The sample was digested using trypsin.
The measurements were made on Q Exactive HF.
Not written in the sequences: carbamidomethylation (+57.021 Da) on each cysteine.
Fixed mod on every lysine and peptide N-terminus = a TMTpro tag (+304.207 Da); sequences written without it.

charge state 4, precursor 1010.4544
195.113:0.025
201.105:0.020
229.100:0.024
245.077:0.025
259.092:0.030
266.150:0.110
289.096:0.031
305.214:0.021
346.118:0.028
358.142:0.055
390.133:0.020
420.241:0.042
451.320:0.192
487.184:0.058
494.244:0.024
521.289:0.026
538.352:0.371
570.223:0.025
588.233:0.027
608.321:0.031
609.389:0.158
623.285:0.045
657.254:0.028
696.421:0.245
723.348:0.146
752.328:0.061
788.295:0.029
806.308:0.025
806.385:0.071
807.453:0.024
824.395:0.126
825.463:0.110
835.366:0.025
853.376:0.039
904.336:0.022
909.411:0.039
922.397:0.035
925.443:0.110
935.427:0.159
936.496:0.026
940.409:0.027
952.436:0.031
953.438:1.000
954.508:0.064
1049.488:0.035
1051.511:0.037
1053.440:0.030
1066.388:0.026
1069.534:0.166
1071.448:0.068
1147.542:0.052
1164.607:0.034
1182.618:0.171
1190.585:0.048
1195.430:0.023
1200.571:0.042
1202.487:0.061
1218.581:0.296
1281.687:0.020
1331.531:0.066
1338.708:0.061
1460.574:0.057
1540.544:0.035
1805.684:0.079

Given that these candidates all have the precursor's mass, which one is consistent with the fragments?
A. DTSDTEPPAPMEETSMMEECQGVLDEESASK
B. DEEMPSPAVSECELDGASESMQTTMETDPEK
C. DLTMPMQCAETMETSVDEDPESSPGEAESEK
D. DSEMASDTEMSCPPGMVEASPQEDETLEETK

Answer: A, DTSDTEPPAPMEETSMMEECQGVLDEESASK. How many b and y ions does each candidate match? 18 for A, 2 for B, 2 for C and 4 for D.

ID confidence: firm, 99%
Ion assignments: 451.320 -> y1, 538.352 -> y2, 609.389 -> y3, 696.421 -> y4, 825.463 -> y5, 954.508 -> y6, 1069.534 -> y7, 1182.618 -> y8, 1281.687 -> y9, 1338.708 -> y10, 420.241 -> b1, 521.289 -> b2, 608.321 -> b3, 723.348 -> b4, 824.395 -> b5, 953.438 -> b6, 1147.542 -> b8, 1218.581 -> b9, 807.453 -> y5-H2O, 936.496 -> y6-H2O, 1164.607 -> y8-H2O, 806.385 -> b5-H2O, 935.427 -> b6-H2O, 1200.571 -> b9-H2O, 925.443 -> a6, 1190.585 -> a9, 195.113 -> internal-PP, 201.105 -> internal-PM-CO, 229.100 -> internal-PM, 245.077 -> internal-DE, 259.092 -> internal-EE, 266.150 -> internal-PPA, 289.096 -> internal-CQ, 346.118 -> internal-CQG, 358.142 -> internal-PME, 390.133 -> internal-MEE, 487.184 -> internal-PMEE, 494.244 -> internal-PPAPM, 588.233 -> internal-PMEET, 623.285 -> internal-PPAPME, 305.214 -> tag ion